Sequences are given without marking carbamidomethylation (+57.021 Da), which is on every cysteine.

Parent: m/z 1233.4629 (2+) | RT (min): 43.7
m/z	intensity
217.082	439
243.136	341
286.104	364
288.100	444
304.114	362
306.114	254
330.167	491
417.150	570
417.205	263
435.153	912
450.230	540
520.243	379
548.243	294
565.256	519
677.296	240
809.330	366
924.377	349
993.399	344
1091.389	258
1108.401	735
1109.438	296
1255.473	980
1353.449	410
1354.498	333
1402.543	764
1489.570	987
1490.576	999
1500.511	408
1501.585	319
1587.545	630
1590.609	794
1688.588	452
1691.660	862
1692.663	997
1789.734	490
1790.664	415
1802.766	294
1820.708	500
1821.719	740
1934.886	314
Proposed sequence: MSSELETTSFFDS(+79.97)DEDDSTSR
Confidence: confident
Mods: phosphorylation on S13
Elemental formula: C96H145N24O48PS
Intensity explained: 81%
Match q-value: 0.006
Protein: Segment polarity protein dishevelled homolog DVL-3 (DVL3, Q92997)
Position in protein: 180-200
Taxon: Homo sapiens
Measured neutral mass: 2464.911 Da
Fragment annotation:
y4: 450.230
y5: 565.256
y7: 809.330
y11: 1353.449
y12: 1500.511
y13: 1587.545
y14: 1688.588
b3: 306.114
b4: 435.153
b5: 548.243
y10-H3PO4: 1108.401
y11-H3PO4: 1255.473
y12-H3PO4: 1402.543
y13-H3PO4: 1489.570
y14-H3PO4: 1590.609
y15-H3PO4: 1691.660
y16-H3PO4: 1820.708
b3-H2O: 288.100
b4-H2O: 417.150
a5: 520.243
int(SE): 217.082
int(EL): 243.136
int(SSE-H2O): 286.104
int(SSE): 304.114
int(SEL): 330.167
y13-H3PO4 iso1: 1490.576
y15-H3PO4 iso1: 1692.663
y16-H3PO4 iso1: 1821.719

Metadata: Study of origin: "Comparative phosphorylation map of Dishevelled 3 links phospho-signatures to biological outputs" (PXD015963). Sample organism: Homo sapiens. The sample: strain: HEK293T; material: cells, anti-FLAG immunoprecipitate (DVL3 gel band); genotype: FLAG-DVL3 overexpression; treatment: PKCδ co-expression; extract: TiO2 phosphopeptide enrichment. The sample was digested using trypsin. Acquisition: HCD on LTQ Orbitrap Elite.